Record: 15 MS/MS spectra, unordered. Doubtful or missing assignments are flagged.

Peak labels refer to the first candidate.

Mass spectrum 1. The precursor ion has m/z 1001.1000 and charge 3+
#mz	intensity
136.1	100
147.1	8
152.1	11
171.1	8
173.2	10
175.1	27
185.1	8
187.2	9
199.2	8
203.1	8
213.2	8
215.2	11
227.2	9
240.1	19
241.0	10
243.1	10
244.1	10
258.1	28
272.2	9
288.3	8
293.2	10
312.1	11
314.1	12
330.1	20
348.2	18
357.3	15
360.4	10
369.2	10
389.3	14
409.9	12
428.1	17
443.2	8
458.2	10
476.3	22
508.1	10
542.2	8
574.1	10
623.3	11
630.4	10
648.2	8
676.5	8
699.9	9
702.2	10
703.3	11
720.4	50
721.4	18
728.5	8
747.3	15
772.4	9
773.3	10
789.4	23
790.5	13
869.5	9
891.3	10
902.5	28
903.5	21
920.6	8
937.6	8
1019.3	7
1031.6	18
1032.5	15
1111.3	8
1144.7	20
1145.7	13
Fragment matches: no ion series assigned
Top hit: no confident match

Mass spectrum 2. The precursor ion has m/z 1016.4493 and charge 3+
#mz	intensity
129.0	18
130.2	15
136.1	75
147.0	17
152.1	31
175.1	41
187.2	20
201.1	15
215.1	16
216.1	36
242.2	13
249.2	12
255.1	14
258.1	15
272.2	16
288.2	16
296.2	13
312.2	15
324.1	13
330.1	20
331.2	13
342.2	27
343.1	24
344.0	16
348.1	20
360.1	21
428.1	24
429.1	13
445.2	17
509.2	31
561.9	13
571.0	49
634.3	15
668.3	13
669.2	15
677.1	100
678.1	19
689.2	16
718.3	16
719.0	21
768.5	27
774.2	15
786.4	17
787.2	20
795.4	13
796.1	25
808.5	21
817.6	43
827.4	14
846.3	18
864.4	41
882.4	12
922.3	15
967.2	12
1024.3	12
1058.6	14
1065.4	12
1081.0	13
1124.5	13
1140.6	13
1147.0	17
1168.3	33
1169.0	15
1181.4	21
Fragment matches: no ion series assigned
Top hit: no peptide assigned

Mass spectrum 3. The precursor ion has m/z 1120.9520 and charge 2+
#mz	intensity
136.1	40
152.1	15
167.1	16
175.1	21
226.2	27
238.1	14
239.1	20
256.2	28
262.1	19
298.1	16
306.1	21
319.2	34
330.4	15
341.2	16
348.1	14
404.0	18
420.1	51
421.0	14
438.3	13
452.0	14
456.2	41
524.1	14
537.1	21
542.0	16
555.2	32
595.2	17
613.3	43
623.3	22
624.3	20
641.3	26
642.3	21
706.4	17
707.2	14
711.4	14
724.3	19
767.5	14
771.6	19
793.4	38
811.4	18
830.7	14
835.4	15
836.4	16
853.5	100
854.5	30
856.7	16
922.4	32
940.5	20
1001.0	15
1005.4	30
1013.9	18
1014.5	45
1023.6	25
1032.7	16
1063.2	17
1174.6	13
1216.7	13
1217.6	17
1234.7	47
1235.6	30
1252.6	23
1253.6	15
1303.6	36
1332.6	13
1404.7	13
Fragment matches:
y2: 262.1
y3: 319.2
y4: 456.2
y5: 555.2
y8: 853.5
y12: 1332.6
b6: 641.3
y4-H2O: 438.3
y8-NH3: 836.4
y9-H3PO4: 922.4
y11-H2O: 1217.6
y12-H3PO4: 1234.7
y19-H3PO4(2+): 1014.5
b3-H2O: 298.1
b6-H2O: 623.3
b7-H2O: 724.3
b8-H3PO4: 811.4
a6: 613.3
y1 or a2: 175.1
y8 isotope: 854.5
Top hit: DSLSTHTS(+79.97)PSQS(+79.97)PNSVHGSR - 65%; alternatively DSLSTHTS(+79.97)PS(+79.97)QSPNSVHGSR - 10%; alternatively DSLSTHT(+79.97)SPSQS(+79.97)PNSVHGSR - 10%
Same sequence; the site is what is uncertain.

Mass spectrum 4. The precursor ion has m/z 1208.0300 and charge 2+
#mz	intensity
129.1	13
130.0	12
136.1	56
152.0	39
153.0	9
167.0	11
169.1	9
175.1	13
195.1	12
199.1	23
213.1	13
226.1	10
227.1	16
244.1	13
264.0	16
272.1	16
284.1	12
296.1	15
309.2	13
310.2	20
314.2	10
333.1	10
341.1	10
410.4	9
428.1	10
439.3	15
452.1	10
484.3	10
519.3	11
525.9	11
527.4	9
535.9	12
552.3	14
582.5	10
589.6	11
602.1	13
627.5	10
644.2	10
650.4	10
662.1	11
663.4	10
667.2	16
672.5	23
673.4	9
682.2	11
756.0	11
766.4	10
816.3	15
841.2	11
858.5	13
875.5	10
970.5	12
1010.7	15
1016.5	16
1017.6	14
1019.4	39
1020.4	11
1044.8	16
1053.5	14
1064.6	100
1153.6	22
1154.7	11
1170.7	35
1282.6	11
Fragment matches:
y1: 175.1
y2: 272.1
y6: 672.5
y7: 858.5
y9: 1016.5
y10: 1153.6
y11: 1282.6
y17(2+): 970.5
y18(2+): 1019.4
y19-H3PO4(2+): 1053.5
y6 isotope: 673.4
y10 isotope: 1154.7
Top hit: LPS(+79.97)PPNTVDMEHGTWPSESPR selected as M+1 - 95%
Monoisotopic mass: 2413.0410 Da
Bond coverage: 9 of 20
Order not fixed by the main ion series: L1-S3, P5-M10, G13-T14, P16-S19

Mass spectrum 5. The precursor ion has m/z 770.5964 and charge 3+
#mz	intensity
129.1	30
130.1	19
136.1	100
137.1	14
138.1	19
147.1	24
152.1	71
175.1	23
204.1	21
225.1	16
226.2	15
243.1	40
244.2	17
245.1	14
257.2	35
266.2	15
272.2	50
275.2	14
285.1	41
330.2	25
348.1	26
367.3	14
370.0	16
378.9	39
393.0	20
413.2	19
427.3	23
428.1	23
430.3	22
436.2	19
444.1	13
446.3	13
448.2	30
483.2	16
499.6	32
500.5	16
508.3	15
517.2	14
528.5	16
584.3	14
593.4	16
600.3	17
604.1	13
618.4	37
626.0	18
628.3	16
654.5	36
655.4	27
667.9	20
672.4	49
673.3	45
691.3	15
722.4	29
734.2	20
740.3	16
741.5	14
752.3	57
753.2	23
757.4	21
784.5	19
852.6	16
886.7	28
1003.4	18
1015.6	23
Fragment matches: no ion series assigned
Top hit: not identified

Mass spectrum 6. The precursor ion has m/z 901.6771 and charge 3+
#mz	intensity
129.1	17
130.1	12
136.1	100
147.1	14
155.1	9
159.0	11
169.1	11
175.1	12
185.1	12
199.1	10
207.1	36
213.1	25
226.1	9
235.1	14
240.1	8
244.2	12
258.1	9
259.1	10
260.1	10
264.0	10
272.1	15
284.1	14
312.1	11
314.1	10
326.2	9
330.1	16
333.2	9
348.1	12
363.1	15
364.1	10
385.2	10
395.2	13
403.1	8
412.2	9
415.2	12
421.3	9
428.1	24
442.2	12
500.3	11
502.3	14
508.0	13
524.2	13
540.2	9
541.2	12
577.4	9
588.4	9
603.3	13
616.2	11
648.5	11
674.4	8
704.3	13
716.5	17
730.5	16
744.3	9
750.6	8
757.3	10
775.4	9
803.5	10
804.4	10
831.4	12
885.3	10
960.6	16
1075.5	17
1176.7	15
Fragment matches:
y1: 147.1
y3: 415.2
y4: 502.3
y5: 603.3
y6: 716.5
y7: 831.4
y8: 960.6
y9: 1075.5
y10: 1176.7
y13(2+): 730.5
b2: 235.1
b3: 363.1
b6: 744.3
y1-H2O: 129.1
y2-H2O: 260.1
b7-H3PO4: 775.4
a2: 207.1
Top hit: SFQVS(+79.97)DEQY(+79.97)PDATDEDLTSHMK - 95%
Monoisotopic mass: 2702.0132 Da
Mass error: -1.4 ppm
Bond coverage: 13 of 21
Order not fixed by the main ion series: S1-F2, V4-D6, E7-Y9, P10-A12, H20-M21

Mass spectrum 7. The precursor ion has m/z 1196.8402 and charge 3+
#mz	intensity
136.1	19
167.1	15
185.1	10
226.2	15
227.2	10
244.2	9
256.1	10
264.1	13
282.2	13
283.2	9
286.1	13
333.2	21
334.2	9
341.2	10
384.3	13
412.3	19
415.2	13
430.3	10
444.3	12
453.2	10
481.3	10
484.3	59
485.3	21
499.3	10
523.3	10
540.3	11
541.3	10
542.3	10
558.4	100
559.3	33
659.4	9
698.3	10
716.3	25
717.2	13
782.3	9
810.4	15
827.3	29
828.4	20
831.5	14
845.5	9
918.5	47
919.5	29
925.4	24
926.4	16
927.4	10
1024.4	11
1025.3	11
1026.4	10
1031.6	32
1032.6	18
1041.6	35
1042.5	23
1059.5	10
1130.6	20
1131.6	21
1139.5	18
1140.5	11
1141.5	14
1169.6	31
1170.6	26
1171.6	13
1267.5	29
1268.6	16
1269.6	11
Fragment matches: no ion series assigned
Top hit: unidentified

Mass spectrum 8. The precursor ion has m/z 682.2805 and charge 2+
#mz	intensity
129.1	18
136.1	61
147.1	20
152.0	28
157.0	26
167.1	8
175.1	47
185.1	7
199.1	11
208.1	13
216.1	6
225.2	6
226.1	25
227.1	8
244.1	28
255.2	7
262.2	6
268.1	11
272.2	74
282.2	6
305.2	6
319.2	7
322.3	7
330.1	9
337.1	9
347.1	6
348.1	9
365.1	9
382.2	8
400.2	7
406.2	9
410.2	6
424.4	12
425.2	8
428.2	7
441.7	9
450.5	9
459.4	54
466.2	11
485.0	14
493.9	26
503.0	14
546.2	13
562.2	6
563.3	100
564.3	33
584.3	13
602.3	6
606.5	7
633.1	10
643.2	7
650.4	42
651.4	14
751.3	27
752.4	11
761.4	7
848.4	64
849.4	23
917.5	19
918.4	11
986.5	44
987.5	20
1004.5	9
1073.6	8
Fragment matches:
y2: 322.3
y4: 466.2
y5: 563.3
y6: 650.4
y7: 751.3
y8: 848.4
b3: 262.2
y2-NH3: 305.2
y9-H3PO4: 917.5
y9-H3PO4(2+): 459.4
y10-H3PO4: 1004.5
y10-H3PO4(2+): 503.0
b2-H2O: 157.0
b3-H2O: 244.1
a2: 147.1
y1 or b2: 175.1
y11-H3PO4(2+) or y5-NH3: 546.2
y5 isotope: 564.3
y6 isotope: 651.4
y7 isotope: 752.4
y8 isotope: 849.4
y9-H3PO4 isotope: 918.4
Top hit: SSSSS(+79.97)PTSPGSFR - 85%; alternatively SSSS(+79.97)SPTSPGSFR - 10%
Same sequence; the site is what is uncertain.
Monoisotopic mass: 1362.5453 Da
Mass error: +0.8 ppm
Bond coverage: 7 of 12
Order not fixed by the main ion series: S4-S5, G10-S11, F12-R13

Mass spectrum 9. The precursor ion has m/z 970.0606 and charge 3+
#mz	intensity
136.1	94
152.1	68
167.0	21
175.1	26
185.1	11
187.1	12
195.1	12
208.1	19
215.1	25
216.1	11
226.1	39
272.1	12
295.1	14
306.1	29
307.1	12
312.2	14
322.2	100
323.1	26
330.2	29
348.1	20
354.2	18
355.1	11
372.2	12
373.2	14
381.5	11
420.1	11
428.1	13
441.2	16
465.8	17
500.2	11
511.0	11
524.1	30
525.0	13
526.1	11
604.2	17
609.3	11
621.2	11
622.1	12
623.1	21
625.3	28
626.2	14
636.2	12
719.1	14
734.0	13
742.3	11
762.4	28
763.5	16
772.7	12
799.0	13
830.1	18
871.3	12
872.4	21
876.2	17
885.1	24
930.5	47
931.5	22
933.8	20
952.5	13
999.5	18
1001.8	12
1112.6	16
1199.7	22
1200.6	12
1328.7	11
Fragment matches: no ion series assigned
Top hit: no confident match

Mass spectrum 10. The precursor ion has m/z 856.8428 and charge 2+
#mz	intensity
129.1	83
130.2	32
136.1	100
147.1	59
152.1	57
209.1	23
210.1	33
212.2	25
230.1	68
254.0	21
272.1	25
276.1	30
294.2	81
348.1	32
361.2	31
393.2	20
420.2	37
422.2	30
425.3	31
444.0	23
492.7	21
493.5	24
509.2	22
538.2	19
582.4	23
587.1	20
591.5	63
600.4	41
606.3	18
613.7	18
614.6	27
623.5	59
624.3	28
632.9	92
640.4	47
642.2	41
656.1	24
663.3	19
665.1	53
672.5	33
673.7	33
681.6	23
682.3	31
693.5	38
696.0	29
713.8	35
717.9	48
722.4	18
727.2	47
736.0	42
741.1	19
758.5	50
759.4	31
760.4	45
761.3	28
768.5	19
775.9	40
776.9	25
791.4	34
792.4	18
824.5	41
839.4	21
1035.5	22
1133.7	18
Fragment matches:
y1: 147.1
y2: 294.2
y3: 425.3
y7: 727.2
y8: 824.5
y12(2+): 672.5
b6: 722.4
y1-H2O: 129.1
y2-H2O: 276.1
y4-NH3: 509.2
b3-H3PO4: 272.1
b7-H3PO4: 791.4
a5: 538.2
y12-H3PO4(2+) or y11(2+): 623.5
b7-H3PO4 isotope: 792.4
Top hit: TST(+79.97)PVRS(+79.97)PGGSTMM(+15.99)K - 65%; alternatively TS(+79.97)TPVRS(+79.97)PGGSTMM(+15.99)K - 25%; alternatively T(+79.97)STPVRS(+79.97)PGGSTMM(+15.99)K - 5%
Same sequence; the site is what is uncertain.

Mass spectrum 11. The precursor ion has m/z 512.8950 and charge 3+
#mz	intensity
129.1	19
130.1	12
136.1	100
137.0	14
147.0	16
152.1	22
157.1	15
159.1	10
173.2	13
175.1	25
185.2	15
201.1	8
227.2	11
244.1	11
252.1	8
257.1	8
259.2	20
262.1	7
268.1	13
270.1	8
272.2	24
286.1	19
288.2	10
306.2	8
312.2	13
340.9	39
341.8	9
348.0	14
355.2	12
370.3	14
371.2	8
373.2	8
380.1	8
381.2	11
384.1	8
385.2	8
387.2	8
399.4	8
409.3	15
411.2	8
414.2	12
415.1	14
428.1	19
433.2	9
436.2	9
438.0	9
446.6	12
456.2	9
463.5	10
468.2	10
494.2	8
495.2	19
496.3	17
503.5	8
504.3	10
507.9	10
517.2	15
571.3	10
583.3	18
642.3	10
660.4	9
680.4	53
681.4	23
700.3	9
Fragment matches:
y2: 312.2
y3: 409.3
y4: 496.3
y5: 583.3
y6: 680.4
y6(2+): 340.9
y9(2+): 517.2
b5: 504.3
b3-H2O: 286.1
b4-H2O: 373.2
b2-H2O or y1-H2O: 157.1
y1 or b2: 175.1
y6 isotope: 681.4
Top hit: SSESLS(+79.97)SVPSSPHR - 50%; alternatively SSESLSS(+79.97)VPSSPHR - 30%; alternatively SS(+79.97)ESLSSVPSSPHR - 10%; alternatively S(+79.97)SESLSSVPSSPHR - 10%
Same sequence; the site is what is uncertain.

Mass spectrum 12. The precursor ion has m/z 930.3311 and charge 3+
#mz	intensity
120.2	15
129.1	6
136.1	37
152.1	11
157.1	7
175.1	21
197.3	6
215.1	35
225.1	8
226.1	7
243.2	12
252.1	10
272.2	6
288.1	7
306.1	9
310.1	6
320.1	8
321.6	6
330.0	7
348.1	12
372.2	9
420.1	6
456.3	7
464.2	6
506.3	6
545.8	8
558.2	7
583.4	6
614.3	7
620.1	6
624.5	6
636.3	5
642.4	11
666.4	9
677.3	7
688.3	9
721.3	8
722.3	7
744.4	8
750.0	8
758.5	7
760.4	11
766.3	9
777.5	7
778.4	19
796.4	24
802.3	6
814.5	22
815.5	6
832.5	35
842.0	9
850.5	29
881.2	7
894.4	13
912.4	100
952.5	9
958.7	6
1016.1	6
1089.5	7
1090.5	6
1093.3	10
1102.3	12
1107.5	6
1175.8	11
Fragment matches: no ion series assigned
Top hit: no reliable match

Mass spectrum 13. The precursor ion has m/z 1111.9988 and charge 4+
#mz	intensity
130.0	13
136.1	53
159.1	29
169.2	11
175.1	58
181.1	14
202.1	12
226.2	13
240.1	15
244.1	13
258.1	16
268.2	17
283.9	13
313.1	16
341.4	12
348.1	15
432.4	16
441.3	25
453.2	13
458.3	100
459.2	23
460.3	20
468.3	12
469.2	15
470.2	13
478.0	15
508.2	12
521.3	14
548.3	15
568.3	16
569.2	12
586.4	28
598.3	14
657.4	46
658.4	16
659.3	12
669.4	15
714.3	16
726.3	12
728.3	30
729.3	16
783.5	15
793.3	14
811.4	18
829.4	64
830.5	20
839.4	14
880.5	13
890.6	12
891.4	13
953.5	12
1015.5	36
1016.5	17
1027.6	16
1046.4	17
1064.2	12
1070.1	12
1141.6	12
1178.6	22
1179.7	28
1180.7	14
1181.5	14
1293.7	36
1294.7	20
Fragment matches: no ion series assigned
Top hit: unidentified

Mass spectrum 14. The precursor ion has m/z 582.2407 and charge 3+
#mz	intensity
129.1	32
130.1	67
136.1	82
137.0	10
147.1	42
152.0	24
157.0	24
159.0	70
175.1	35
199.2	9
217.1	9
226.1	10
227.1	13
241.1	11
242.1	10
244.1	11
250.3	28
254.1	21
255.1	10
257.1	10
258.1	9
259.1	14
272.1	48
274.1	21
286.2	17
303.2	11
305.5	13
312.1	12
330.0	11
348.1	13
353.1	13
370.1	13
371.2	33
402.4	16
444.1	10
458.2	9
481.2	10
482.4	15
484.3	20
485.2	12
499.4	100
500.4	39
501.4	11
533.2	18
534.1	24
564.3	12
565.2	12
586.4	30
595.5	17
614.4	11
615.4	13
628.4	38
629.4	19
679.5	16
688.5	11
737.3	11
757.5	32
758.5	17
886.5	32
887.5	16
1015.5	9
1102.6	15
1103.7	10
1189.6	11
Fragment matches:
y1: 147.1
y2: 303.2
y3: 402.4
y4: 499.4
y4(2+): 250.3
y5: 628.4
y6: 757.5
y7: 886.5
y8: 1015.5
y9: 1102.6
y10: 1189.6
y10(2+): 595.5
y11(2+): 688.5
b3: 370.1
y1-H2O: 129.1
y1-NH3: 130.1
y2-NH3: 286.2
y4-NH3: 482.4
y11-H2O(2+): 679.5
b2-H3PO4: 157.0
b3-H3PO4: 272.1
b4-H3PO4: 458.2
a2: 227.1
imm W: 159.0
y4 isotope: 500.4
y5 isotope: 629.4
y6 isotope: 758.5
y7 isotope: 887.5
y9 isotope: 1103.7
Top hit: SS(+79.97)DWSSEEEEPVRK - 65%; alternatively S(+79.97)SDWSSEEEEPVRK - 30%
Same sequence; the site is what is uncertain.

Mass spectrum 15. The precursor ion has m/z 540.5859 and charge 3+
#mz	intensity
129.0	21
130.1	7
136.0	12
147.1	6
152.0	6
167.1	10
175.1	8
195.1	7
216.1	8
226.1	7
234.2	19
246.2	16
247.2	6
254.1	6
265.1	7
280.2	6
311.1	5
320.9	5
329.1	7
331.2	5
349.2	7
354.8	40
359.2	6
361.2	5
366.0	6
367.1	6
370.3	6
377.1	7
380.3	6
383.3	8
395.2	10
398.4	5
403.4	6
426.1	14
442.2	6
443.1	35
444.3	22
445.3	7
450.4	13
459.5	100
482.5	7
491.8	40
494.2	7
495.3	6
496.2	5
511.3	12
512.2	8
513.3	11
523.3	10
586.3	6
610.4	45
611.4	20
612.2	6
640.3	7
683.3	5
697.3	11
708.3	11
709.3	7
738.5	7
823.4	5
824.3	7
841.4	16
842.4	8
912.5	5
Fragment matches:
y1: 147.1
y2: 234.2
y4: 444.3
y6: 708.3
y6(2+): 354.8
b2: 226.1
b5: 511.3
b6: 640.3
b7: 697.3
b7(2+): 349.2
b9: 841.4
b10: 912.5
y1-H2O: 129.0
y2-H2O: 216.1
y5-H3PO4: 513.3
y6-H3PO4: 610.4
y8-H3PO4: 738.5
b5-NH3: 494.2
b9-H2O: 823.4
b9-NH3: 824.3
y4 isotope: 445.3
y6 isotope: 709.3
b9 isotope: 842.4
Top hit: KPGNNEGSGAPS(+79.97)PLSK - 99%
Monoisotopic mass: 1618.7352 Da
Mass error: +0.4 ppm
Bond coverage: 9 of 15
Order not fixed by the main ion series: K1-P2, G3-N5, S8-G9, P11-S12, P13-L14

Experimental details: Biological source: Mus musculus. Note that the instrument was Orbitrap Fusion Lumos. Fragment tolerance: 0.5 m/z.